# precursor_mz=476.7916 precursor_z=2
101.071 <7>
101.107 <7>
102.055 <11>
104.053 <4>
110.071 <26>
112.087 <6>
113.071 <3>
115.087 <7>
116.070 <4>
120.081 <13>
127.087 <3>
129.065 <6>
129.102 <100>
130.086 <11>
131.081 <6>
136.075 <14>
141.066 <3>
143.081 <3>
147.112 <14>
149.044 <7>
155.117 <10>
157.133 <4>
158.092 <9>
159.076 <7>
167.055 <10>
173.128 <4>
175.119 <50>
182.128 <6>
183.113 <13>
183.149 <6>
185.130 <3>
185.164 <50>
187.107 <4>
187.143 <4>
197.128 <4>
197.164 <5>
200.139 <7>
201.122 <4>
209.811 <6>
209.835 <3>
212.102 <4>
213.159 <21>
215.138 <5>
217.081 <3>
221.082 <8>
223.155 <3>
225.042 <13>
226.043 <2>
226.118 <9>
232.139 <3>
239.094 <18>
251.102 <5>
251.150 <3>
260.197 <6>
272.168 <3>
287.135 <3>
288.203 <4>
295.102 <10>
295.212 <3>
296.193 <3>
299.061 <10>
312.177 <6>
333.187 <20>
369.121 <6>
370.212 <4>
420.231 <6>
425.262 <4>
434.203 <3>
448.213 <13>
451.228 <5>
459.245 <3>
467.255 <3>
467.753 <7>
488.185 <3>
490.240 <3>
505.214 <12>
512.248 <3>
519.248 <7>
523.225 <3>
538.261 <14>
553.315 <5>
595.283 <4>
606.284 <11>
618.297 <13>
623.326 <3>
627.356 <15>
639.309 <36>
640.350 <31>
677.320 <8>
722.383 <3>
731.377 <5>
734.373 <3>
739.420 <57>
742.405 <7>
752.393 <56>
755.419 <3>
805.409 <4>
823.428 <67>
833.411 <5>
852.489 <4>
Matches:
* VIVSQLHR isolated at M+1 (0.90)
* KALNTHLR (0.05)
More than one peptide fits the precursor and some of the fragments.
Modifications: none
Chemical formula: C42H74N14O11
Calculated monoisotopic mass: 950.5661 Da
Backbone bonds with an ion: 6 of 7
Precursor neutral mass: 951.569 Da (M+1 peak)
Peaks accounted for, assuming the first: y1 = 175.119, y2 = 312.177, y3 = 425.262, y4 = 553.315, y5 = 640.350, y6 = 739.420, y6^2 = 370.212, b2 = 213.159, y1-NH3 = 158.092, y5-NH3 = 623.326, y6-NH3 = 722.383, a2 = 185.164, imm(Q) = 101.071, imm(H) = 110.071, imm(R-NH3) = 112.087
Apparently also in the isolation window: KALTSFER (2+), giving b2 = 200.139, y3 = 451.228, y4 = 538.261, y5 = 639.309, y6 = 752.393, y7 = 823.428

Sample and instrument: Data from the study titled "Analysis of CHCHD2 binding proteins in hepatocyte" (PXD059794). The biological source of the sample is Mus musculus. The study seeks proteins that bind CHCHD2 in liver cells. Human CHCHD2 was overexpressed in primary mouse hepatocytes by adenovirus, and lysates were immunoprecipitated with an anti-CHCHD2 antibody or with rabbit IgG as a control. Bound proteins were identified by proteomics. The sample: material: primary hepatocytes; genotype: overexpression of human CHCHD2 (adenovirus); extract: co-immunoprecipitation eluate. Cleavage enzyme: trypsin. Instrument for these spectra: Q Exactive HF.